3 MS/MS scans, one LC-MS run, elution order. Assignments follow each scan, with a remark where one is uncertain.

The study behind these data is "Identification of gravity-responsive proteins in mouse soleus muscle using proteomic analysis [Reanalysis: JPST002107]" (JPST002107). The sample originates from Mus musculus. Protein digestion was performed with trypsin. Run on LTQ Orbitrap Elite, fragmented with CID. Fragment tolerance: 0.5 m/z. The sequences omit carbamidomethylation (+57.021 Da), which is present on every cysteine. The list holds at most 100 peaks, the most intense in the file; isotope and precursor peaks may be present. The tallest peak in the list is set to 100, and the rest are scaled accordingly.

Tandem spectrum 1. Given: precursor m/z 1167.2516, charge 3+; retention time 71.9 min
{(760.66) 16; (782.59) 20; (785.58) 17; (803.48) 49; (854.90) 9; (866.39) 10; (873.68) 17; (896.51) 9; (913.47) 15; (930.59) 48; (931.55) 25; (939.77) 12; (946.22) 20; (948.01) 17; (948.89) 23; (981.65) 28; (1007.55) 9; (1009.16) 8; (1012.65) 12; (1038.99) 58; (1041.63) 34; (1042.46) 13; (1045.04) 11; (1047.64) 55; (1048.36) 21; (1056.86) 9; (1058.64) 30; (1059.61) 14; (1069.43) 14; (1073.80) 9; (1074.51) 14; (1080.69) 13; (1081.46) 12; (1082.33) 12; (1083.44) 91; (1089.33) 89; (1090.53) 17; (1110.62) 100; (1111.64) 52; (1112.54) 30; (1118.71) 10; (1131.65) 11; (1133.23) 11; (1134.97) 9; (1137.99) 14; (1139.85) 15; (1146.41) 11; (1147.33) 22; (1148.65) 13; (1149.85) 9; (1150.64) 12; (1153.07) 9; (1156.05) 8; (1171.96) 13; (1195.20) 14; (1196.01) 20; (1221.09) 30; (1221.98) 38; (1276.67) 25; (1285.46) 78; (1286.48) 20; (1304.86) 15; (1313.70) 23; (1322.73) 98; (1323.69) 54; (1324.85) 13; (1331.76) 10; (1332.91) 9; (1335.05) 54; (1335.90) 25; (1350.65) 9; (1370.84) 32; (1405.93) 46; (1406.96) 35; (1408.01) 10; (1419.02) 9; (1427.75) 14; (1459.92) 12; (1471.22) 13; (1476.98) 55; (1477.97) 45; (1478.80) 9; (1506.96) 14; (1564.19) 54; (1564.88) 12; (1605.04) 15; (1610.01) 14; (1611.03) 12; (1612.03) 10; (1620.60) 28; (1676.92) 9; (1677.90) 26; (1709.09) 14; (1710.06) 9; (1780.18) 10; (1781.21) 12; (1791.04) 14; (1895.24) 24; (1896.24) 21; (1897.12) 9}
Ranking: no confident match

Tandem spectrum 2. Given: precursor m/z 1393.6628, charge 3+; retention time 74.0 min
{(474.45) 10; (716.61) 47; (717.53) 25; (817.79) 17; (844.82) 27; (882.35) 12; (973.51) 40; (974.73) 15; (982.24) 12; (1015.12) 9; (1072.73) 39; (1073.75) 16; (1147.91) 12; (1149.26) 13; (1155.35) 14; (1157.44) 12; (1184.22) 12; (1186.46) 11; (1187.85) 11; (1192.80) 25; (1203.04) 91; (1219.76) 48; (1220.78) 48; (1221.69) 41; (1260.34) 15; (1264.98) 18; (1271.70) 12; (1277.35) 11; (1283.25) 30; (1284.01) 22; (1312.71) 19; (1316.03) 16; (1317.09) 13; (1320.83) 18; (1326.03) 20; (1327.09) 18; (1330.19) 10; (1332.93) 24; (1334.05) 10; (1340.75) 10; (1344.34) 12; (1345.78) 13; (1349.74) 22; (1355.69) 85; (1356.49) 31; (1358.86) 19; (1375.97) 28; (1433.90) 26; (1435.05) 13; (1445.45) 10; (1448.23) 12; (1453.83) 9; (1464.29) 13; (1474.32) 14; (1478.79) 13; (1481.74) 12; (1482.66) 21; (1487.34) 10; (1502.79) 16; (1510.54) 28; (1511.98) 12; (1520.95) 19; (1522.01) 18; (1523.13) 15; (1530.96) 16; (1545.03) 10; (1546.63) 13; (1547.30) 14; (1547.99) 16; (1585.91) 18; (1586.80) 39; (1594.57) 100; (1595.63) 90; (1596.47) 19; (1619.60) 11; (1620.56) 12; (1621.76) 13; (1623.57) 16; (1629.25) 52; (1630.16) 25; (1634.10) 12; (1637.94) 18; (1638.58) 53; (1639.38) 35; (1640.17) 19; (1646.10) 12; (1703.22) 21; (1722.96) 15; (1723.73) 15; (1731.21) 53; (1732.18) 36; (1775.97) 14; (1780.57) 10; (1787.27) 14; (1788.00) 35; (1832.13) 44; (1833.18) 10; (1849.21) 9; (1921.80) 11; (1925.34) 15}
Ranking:
1. DSEWSLGESPAGGEEQDKQN[Deamidated]ANSQLSTLFVEKPQTGSVK, outside chance
2. DSEWSLGESPAGGEEQDKQNAN[Deamidated]SQLSTLFVEKPQTGSVK, outside chance
3. DSEWSLGESPAGGEEQ[Deamidated]DKQNANSQLSTLFVEKPQTGSVK, outside chance
4. DSEWSLGESPAGGEEQDKQ[Deamidated]NANSQLSTLFVEKPQTGSVK, outside chance
The doubt is over which residue is modified.
From protein: MyBP-C slow (Mybpc1, G0YZM8)
Species: Mus musculus
Marked peaks (top candidate): 474.45 is y5-17 | 716.61 is y7 | 717.53 is y7 isotope | 817.79 is y15^2 | 973.51 is y9 | 982.24 is y18^2 | 1072.73 is y10 | 1187.85 is b33^3 | 1203.04 is y22^2 | 1219.76 is y11 | 1283.25 is b36^3 | 1330.19 is b25^2 | 1332.93 is y12 | 1334.05 is y12 isotope | 1355.69 is y38^3 | 1433.90 is y13 | 1435.05 is y13 isotope | 1453.83 is y26^2 | 1482.66 is y27^2 | 1520.95 is y14 | 1522.01 is y14 isotope | 1546.63 is y29^2 | 1634.10 is y15 | 1638.58 is y31^2 | 1703.22 is y32^2 | 1731.21 is y33^2 | 1788.00 is y34^2 | 1849.21 is y17

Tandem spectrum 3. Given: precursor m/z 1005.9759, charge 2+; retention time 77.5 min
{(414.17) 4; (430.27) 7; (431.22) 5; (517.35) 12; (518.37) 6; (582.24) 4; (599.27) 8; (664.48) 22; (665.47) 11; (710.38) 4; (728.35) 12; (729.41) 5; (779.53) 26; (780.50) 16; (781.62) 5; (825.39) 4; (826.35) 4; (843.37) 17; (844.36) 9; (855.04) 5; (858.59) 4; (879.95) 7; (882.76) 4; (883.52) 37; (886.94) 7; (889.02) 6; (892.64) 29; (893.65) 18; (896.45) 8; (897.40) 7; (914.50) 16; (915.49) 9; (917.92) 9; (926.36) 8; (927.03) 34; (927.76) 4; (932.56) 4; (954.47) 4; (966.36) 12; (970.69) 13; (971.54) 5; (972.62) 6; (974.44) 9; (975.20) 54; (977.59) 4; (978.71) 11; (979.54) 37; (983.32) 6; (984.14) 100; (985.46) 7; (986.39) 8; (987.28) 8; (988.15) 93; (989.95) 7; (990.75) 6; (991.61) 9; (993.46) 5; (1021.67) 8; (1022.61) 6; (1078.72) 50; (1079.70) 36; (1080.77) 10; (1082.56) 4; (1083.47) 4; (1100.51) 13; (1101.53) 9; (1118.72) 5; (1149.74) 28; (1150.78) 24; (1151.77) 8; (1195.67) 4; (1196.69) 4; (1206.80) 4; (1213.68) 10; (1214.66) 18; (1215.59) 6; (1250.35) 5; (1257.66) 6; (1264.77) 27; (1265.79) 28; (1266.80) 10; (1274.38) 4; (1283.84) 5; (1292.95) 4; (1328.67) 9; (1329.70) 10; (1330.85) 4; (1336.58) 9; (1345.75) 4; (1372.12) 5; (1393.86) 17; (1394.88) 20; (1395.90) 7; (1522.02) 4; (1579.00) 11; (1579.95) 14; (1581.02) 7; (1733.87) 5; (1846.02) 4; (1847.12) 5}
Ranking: no confident match